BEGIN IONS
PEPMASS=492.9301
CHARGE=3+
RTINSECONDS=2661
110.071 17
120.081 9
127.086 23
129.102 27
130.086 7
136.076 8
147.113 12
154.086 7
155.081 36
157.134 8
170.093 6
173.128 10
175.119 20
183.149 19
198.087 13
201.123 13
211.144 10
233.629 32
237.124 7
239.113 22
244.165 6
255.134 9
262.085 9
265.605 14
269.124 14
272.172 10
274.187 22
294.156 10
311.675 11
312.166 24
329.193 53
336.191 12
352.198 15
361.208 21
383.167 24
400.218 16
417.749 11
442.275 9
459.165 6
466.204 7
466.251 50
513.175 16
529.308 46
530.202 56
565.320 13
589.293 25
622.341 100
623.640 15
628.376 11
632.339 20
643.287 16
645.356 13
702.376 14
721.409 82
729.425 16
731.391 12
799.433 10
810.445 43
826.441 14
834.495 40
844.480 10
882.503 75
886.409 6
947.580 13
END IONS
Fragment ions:
y1 +R 175.119
y2 +P 272.172
y3 +G 329.193
y4 +H 466.251
y4 2+ 233.629
y5 +V 565.320
y6 +G 622.341
y6 2+ 311.675
y7 +V 721.409
y7 2+ 361.208
y8 +L 834.495
y8 2+ 417.749
y9 +L 947.580
b5 530.202
b6 +L 643.287
y3-NH3 312.166
b5-NH3 513.175
GP-CO internal 127.086
GP internal 155.081
GVH internal 294.156
immonium H 110.071
Candidates, best first:
1. [Acetyl]-AGNNMLLVGVHGPR [99%]
Modifications: acetylation on the N-terminus; Explained intensity: 49%; Organism: Homo sapiens; Residues whose order the peaks leave open: A1-M5

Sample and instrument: The analysed material came from Homo sapiens. For digestion, trypsin was used. The experiment used HCD for fragmentation.